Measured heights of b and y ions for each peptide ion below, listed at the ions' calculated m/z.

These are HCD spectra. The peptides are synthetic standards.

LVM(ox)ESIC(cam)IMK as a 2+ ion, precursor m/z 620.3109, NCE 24
147.113 ... 8 = y(1)
213.160 ... 37 = b(2)
278.153 ... 12 = y(2)
360.195 ... 18 = b(3)
391.237 ... 4 = y(3)
489.238 ... 6 = b(4)
514.235 ... 100 = y(8)²⁺
551.268 ... 14 = y(4)
563.769 ... 30 = y(9)²⁺
576.270 ... 2 = b(5)
664.352 ... 10 = y(5)
751.384 ... 25 = y(6)
849.384 ... 4 = b(7)
880.427 ... 42 = y(7)
962.469 ... 2 = b(8)
1027.462 ... 96 = y(8)
1093.509 ... 2 = b(9)
1126.531 ... 5 = y(9)

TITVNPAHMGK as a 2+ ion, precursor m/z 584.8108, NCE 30
147.113 ... 7 = y(1)
204.134 ... 7 = y(2)
215.139 ... 43 = b(2)
316.187 ... 21 = b(3)
320.665 ... 2 = y(6)²⁺
335.175 ... 7 = y(3)
377.687 ... 9 = y(7)²⁺
415.255 ... 1 = b(4)
427.221 ... 1 = y(8)²⁺
472.234 ... 13 = y(4)
477.745 ... 18 = y(9)²⁺
529.298 ... 1 = b(5)
534.287 ... 4 = y(10)²⁺
543.271 ... 3 = y(5)
640.324 ... 57 = y(6)
754.366 ... 55 = y(7)
834.447 ... 2 = b(8)
853.435 ... 24 = y(8)
954.483 ... 100 = y(9)
965.487 ... 2 = b(9)
1022.509 ... 3 = b(10)

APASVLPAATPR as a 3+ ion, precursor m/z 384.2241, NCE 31
169.097 ... 47 = b(2)
175.119 ... 29 = y(1)
240.134 ... 37 = b(3)
272.172 ... 20 = y(2)
306.677 ... 17 = y(6)²⁺
327.166 ... 15 = b(4)
373.219 ... 6 = y(3)
426.235 ... 100 = b(5)
444.257 ... 24 = y(4)
515.294 ... 34 = y(5)
539.319 ... 19 = b(6)
612.346 ... 33 = y(6)
707.409 ... 6 = b(8)

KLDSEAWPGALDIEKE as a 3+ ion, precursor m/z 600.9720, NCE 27
148.060 ... 6 = y(1)
242.186 ... 1 = b(2)
276.155 ... 6 = y(2)
322.666 ... 1 = b(6)²⁺
357.213 ... 1 = b(3)
373.700 ... 2 = y(6)²⁺
405.198 ... 4 = y(3)
409.219 ... 1 = y(7)²⁺
415.706 ... 6 = b(7)²⁺
444.245 ... 1 = b(4)
464.232 ... 2 = b(8)²⁺
486.256 ... 100 = y(9)²⁺
492.743 ... 3 = b(9)²⁺
518.282 ... 6 = y(4)
528.261 ... 3 = b(10)²⁺
573.288 ... 4 = b(5)
579.295 ... 2 = y(10)²⁺
584.803 ... 1 = b(11)²⁺
633.309 ... 11 = y(5)
642.317 ... 1 = b(12)²⁺
644.325 ... 31 = b(6)
746.393 ... 7 = y(6)
817.430 ... 4 = y(7)
827.428 ... 1 = b(15)²⁺
830.404 ... 35 = b(7)
874.452 ... 12 = y(8)
971.504 ... 22 = y(9)
984.479 ... 2 = b(9)
1055.516 ... 3 = b(10)
1283.627 ... 1 = b(12)